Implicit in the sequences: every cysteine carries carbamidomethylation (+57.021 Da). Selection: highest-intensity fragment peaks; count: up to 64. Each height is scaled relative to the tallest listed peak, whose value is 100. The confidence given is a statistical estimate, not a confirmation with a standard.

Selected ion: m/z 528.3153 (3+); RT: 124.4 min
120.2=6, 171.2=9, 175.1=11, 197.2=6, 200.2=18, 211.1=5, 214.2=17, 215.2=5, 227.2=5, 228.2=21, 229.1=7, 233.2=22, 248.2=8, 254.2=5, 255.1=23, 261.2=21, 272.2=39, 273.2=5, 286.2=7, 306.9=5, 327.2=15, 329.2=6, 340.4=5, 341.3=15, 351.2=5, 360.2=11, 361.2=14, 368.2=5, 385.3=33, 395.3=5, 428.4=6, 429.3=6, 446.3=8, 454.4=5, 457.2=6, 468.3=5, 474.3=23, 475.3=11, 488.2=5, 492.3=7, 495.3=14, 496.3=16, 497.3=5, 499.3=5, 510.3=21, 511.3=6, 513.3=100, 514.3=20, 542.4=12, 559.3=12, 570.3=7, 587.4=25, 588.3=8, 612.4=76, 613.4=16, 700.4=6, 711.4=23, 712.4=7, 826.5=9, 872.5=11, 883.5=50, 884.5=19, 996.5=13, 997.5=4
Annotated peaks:
mz,ion
175.1,y1
272.2,y2
385.3,y3
513.3,y4
612.4,y5
711.4,y6
826.5,y7
883.5,y8
996.5,y9
261.2,b2
360.2,b3
474.3,b4
587.4,b5
700.4,b6
872.5,b8
254.2,y2-H2O
255.1,y2-NH3
368.2,y3-NH3
495.3,y4-H2O
496.3,y4-NH3
457.2,b4-NH3
570.3,b5-NH3
233.2,a2
446.3,a4
559.3,a5
120.2,Imm-F
497.3,y4-NH3 iso1
514.3,y4 iso1
588.3,b5 iso1
613.4,y5 iso1
712.4,y6 iso1
884.5,y8 iso1
997.5,y9 iso1
Suggested sequence: LFVNILGDVVQIPR
ID confidence: almost certain, 99%
Formula: C74H123N19O19; Precursor error: -0.1 ppm; Matched intensity: 71%; Bond coverage: 12 of 13; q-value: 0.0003; Precursor neutral mass: 1581.924 Da; Stretches of unproven order: L1-F2

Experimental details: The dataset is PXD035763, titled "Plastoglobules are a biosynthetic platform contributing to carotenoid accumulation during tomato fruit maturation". Sample species: Solanum lycopersicum. Plastoglobules were isolated from chloroplasts of mature green tomato fruit and chromoplasts of ripe red fruit. Their proteomes were compared to test whether chromoplast plastoglobules act as a carotenoid biosynthesis platform. Two independent biological replicates were analysed per plastid type. Sample conditions: strain: Micro-Tom; material: fruit plastoglobules. Protease used: trypsin. MS/MS acquired on Orbitrap Exploris 480. Fragment masses are of low resolution, good to about 0.5 m/z.